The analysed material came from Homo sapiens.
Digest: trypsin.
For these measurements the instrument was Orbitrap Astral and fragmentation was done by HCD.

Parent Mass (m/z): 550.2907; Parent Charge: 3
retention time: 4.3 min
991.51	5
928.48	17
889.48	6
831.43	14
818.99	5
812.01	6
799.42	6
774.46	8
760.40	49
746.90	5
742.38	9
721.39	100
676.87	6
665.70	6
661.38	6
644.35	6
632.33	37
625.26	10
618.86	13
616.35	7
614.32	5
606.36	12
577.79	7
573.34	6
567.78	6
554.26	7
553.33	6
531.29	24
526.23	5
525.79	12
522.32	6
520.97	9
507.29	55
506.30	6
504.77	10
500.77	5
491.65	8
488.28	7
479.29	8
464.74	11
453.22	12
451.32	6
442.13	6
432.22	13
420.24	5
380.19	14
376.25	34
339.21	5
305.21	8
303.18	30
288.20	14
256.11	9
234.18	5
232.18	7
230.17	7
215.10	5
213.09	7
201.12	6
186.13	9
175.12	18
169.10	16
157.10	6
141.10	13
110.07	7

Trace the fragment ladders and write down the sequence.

Converting the precursor at m/z 550.2907 (3+) to neutral mass gives 1647.850 Da.

Stepping through the y ions from the C-terminus, beginning from water plus a proton (19.018):
y1 175.12: +156.10 = R
y2 303.18: +128.06 = Q
y3 432.22: +129.04 = E
y4 531.29: +99.07 = V
y5 632.33: +101.04 = T
y6 760.40: +128.07 = Q
y7 831.43: +71.03 = A
y8 928.48: +97.05 = P
Remaining mass between the last y ion and MH+: 720.38 = a gap of unknown composition

Stepping through the b ions from the N-terminus, beginning from a proton (1.007):
b1 376.25: +375.24 = A with the terminal +304.21
b2 507.29: +131.04 = M
b3 606.36: +99.07 = V
b4 721.39: +115.03 = D
b6 889.48: +168.09 = a gap that may be A + P (this step gives no order)

Match: (+304.21)-AMVDPAQTVEQR, calculated mass 1647.857 Da.

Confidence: 0.99
Labelled peaks:
y1: 175.12
y2: 303.18
y3: 432.22
y4: 531.29
y5: 632.33
y6: 760.40
y7: 831.43
y8: 928.48
y8²⁺: 464.74
b1: 376.25
b2: 507.29
b3: 606.36
b4: 721.39
b6: 889.48
y5-H2O: 614.32
y6-H2O: 742.38
a2: 479.29
int. PA-CO: 141.10
int. PA: 169.10
int. TV: 201.12
int. DP: 213.09
int. VD: 215.10
whole tag: 305.21